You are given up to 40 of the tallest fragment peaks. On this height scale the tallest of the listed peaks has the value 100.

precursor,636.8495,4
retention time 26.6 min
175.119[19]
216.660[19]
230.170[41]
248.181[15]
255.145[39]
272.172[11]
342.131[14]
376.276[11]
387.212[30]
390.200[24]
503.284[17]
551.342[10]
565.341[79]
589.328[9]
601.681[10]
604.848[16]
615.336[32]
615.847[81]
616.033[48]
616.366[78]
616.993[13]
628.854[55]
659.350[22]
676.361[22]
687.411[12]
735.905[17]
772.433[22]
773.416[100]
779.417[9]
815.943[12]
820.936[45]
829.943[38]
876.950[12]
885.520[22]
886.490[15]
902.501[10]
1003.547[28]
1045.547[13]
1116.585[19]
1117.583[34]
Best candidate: [TMT6plex]-ASQQQK[TMT6plex]PEDSTIPSTELAR
Conf.: 0.90
Molecular formula: C102[13C]8H184N28[15N]2O38
Precursor mass error: +3.6 ppm
Share of listed intensity explained: 39%
Backbone bonds with an ion: 8 of 18
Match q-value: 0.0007
Species: Rattus norvegicus
Observed mass: 2543.369 Da
Order taken from the database: A1-K6, P7-D9, T15-A18
Ion assignments: 175.119 -> y1, 230.170 -> cleaved tag, 342.131 -> internal PED, 387.212 -> y7++, 565.341 -> b6++, 589.328 -> y5, 676.361 -> y6, 735.905 -> b9++, 773.416 -> y7, 779.417 -> b10++, 820.936 -> b11-H2O++, 829.943 -> b11++, 886.490 -> y8

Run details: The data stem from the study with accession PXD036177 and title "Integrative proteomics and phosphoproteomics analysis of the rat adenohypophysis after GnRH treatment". The specimen is from Rattus norvegicus. The digest was prepared with trypsin. The instrument in this experiment was Q Exactive HF; ions were fragmented by HCD.